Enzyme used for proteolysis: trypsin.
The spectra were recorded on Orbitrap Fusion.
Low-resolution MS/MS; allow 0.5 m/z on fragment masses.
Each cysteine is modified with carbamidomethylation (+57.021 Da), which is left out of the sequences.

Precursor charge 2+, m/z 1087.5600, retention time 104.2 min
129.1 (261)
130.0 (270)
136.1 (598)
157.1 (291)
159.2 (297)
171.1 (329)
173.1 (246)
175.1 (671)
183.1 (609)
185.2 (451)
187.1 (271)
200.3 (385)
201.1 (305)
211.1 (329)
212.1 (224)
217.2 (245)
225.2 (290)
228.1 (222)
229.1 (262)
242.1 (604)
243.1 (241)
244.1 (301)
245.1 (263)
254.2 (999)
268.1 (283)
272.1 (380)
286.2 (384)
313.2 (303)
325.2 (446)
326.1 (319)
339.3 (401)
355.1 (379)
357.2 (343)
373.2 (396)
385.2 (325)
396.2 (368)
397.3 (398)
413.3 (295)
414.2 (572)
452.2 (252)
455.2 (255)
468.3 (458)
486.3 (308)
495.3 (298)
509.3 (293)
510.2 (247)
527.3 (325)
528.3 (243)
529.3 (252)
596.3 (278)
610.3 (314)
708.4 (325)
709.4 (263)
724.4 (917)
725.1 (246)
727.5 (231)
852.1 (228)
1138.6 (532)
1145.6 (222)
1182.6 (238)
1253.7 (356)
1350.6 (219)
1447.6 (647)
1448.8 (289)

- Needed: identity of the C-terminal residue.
  Arginine (R).

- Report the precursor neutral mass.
  A neutral mass of 2173.105 Da follows from (m/z − 1.00728) × 2.

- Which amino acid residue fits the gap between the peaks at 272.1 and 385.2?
  Spacing 113.1 -> leucine or isoleucine (L/I), residue mass 113.1.

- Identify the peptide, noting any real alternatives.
  1. VTALQLTPPDTAEEFWSLR (confident)

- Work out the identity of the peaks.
  y1-18 157.1
W immonium 159.2
a2 173.1
y1 175.1
b2-18 183.1
a3 244.1
b3-18 254.2
b3 272.1
b4 385.2
b5-18 495.3
y5 708.4
y12^2+ 724.4
b7 727.5
y9 1138.6
y10 1253.7
y11 1350.6
y12 1447.6
y12 M+1 1448.8

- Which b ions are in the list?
  b3, b4 and b7.

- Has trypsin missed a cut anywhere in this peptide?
  None were missed.

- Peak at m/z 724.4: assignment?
  What appears at m/z 724.4 is y12^2+, namely the last 12 residues (PPDTAEEFWSLR), charge 2+.